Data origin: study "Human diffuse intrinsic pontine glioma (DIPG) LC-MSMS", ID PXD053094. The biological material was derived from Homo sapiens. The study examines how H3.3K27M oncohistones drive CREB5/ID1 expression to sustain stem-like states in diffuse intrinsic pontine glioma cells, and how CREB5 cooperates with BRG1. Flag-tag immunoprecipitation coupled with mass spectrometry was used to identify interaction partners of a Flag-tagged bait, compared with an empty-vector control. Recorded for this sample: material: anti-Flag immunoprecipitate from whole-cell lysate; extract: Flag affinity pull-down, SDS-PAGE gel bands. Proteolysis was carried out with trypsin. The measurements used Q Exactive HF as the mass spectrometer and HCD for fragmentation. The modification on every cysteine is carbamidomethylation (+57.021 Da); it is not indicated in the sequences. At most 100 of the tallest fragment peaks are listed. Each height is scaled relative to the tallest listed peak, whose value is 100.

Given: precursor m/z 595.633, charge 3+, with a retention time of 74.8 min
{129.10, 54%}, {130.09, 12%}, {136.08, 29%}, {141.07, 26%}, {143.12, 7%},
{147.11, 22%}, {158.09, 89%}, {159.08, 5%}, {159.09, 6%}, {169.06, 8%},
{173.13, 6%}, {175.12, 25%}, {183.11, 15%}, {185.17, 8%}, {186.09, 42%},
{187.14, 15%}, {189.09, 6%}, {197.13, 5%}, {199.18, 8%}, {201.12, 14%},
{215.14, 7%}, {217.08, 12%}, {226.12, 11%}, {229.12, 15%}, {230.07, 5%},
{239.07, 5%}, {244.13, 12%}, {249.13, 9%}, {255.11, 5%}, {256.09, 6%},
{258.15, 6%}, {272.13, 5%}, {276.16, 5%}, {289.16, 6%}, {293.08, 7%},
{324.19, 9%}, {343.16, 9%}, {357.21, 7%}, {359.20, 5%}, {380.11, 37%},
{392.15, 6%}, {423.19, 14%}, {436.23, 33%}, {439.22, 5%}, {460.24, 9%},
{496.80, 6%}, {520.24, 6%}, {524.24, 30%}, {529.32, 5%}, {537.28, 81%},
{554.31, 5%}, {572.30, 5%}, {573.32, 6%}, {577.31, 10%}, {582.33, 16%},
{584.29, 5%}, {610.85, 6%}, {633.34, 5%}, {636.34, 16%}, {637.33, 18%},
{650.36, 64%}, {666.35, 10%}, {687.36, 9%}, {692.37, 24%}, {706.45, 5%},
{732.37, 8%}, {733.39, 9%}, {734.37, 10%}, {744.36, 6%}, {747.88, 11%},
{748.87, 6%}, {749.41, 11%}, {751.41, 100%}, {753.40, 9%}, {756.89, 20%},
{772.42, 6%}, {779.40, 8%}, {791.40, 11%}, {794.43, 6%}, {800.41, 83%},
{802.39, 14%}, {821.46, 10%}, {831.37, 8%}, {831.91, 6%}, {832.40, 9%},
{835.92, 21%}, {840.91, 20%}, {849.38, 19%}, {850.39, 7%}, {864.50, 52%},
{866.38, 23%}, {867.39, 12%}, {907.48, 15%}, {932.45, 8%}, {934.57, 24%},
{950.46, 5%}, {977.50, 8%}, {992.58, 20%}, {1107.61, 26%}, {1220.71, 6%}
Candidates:
1) NASEM(+31.99)IDKLTLTFNR (prob. 0.90)
Formula: C75H125N21O27S
Backbone bonds with an ion: 14 of 14
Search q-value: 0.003
Protein: ATP synthase F(1) complex subunit gamma, mitochondrial (ATP5F1C, P36542)
Organism: Homo sapiens
Observed mass: 1783.877 Da
Residues whose order the peaks leave open: none
Fragment ions:
y6: 751.41
a2: 158.09
y13 2+: 800.41
y4: 537.28
y5: 650.36
y7: 864.50
b2: 186.09
internal-SEM(+31.99): 380.11
y3: 436.23
y9: 1107.61
internal-AS-H2O: 141.07
y1: 175.12
y11 2+: 692.37
y14 2+: 835.92
y12 2+: 756.89
y8: 992.58
internal-LT-CO: 187.14
internal-ID: 229.12
internal-ID-CO: 201.12
internal-DK: 244.13
internal-SE: 217.08
y12-H2O 2+: 747.88
y13-H2O 2+: 791.40
y6-H2O: 733.39
b2-NH3: 169.06
internal-LT: 215.14
internal-EM(+31.99): 293.08
internal-IDK: 357.21
y10: 1220.71
y4-NH3: 520.24
y8 2+: 496.80
b13 2+: 748.87
y10 2+: 610.85
y2: 289.16
internal-M(+31.99)ID: 392.15
b3-NH3: 256.09
internal-SE-CO: 189.09
b3-H2O: 255.11
internal-AS: 159.08
y9 2+: 554.31
internal-LT-H2O: 197.13
y5-NH3: 633.34
y2-NH3: 272.13